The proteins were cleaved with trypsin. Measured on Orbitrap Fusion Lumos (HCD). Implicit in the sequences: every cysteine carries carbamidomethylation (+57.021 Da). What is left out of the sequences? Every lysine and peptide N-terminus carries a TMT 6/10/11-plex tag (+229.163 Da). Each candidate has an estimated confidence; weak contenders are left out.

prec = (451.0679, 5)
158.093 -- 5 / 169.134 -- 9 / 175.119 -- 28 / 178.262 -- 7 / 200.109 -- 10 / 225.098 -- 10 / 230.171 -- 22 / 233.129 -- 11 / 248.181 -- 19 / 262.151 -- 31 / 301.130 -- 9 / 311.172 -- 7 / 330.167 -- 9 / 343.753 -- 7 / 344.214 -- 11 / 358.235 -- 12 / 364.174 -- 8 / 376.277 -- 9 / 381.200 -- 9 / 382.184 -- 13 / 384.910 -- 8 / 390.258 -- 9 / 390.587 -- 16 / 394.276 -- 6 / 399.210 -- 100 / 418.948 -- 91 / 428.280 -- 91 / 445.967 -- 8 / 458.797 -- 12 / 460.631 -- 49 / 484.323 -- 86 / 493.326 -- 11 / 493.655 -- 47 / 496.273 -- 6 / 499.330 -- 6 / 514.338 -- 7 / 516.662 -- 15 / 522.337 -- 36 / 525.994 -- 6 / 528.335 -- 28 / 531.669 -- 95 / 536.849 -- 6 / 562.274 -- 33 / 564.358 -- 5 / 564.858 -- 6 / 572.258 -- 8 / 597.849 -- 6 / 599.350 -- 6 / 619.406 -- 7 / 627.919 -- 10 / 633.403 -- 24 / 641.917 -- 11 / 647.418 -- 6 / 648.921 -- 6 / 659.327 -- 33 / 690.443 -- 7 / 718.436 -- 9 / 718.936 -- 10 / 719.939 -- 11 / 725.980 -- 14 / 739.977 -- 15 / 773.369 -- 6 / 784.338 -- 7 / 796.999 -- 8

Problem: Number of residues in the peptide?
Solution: The peptide has 15 residues.

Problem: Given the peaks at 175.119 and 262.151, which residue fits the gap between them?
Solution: Taking the difference yields 87.032, in agreement with serine (S), residue mass 87.032.

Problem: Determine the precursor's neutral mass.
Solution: Mass (neutral) 2250.303 Da, computed as (m/z − 1.00728) × 5.

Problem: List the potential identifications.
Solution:
1. VKTERPLPVNPYHSR (very high, 99%)

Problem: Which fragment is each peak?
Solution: y1 (175.119), y2 (262.151), y3 (399.210), y3++ (200.109), y4 (562.274), y5 (659.327), y5++ (330.167), y6 (773.369), b2++ (343.753), b3++ (394.276), b4++ (458.797), b5++ (536.849), b5+++ (358.235), b6+++ (390.587), b7++ (641.917), b7+++ (428.280), b8++ (690.443), b8+++ (460.631), b9++ (739.977), b9+++ (493.655), b10++ (796.999), b10+++ (531.669), y1-NH3 (158.093), y3-H2O (381.200), y3-NH3 (382.184), b5-NH3++ (528.335), b7-NH3++ (633.403), int. HS (225.098), int. YH (301.130), int. PVN (311.172), tag ion (230.171)